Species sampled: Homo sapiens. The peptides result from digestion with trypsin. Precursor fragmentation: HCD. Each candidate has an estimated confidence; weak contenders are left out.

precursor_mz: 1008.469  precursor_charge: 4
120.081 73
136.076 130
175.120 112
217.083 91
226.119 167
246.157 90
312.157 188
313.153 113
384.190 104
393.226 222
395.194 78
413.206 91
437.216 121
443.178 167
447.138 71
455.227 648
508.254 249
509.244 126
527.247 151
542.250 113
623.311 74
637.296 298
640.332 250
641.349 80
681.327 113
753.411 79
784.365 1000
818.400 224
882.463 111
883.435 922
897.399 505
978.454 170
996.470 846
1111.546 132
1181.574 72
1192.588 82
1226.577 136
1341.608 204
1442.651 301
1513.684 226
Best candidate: PQSAAPETDVPVDTNLIEFDTNYATDDDIVFEDFAR - near certain
Mods: none
Molecular formula: C177H260N42O66
Theoretical neutral mass: 4029.8280 Da
Source protein: Beta-arrestin-2 (ARRB2, P32121)
Position in protein: 358-393
Order not fixed by the main ion series: P1-Q2, P6-E7, T8-D9, P11-V12, D13-Y23, D28-I29
Peaks accounted for: 120.081 -> immonium F, 136.076 -> immonium Y, 175.120 -> y1, 217.083 -> internal TD, 226.119 -> b2, 246.157 -> y2, 312.157 -> internal DVP, 313.153 -> b3, 384.190 -> b4, 393.226 -> y3, 413.206 -> internal TDVP, 437.216 -> b5-H2O, 443.178 -> internal PETD, 447.138 -> internal TDDD, 455.227 -> b5, 508.254 -> y4, 527.247 -> internal PVDTN, 542.250 -> internal PETDV, 637.296 -> y5, 640.332 -> internal PVDTNL, 681.327 -> b7, 784.365 -> y6, 883.435 -> y7, 897.399 -> b9, 978.454 -> b10-H2O, 996.470 -> b10, 1111.546 -> y9, 1192.588 -> b12, 1226.577 -> y10, 1341.608 -> y11, 1442.651 -> y12, 1513.684 -> y13